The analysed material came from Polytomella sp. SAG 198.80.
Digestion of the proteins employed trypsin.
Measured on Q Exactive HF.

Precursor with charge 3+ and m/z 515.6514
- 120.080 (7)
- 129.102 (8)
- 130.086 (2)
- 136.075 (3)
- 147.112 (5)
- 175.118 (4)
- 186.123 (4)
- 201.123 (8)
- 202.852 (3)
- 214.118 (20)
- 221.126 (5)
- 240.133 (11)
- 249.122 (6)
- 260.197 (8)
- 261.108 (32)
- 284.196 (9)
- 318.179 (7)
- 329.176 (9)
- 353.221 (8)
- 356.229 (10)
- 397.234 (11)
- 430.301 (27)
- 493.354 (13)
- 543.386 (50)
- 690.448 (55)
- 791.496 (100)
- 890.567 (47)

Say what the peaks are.
791.496 [y7], 690.448 [y6], 543.386 [y5], 890.567 [y8], 430.301 [y4], 214.118 [b3], 284.196 [int. LGL], 260.197 [y2], 201.123 [int. VT], 129.102 [y1-H2O], 120.080 [imm. F], 318.179 [int. FLG], 249.122 [int. TF], 221.126 [int. TF-CO], 147.112 [y1], 186.123 [a3], 130.086 [y1-NH3]

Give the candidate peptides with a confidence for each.
1. GGVLGVTAVTFLGLLK	99%

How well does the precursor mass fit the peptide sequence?
Expected m/z 515.6519; deviation -0.9 ppm.

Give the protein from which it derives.
Succinate dehydrogenase [ubiquinone] cytochrome b small subunit (PPAR00522_LOCUS734, A0A7S0UJ94, Polytomella parva), residues 83 to 98.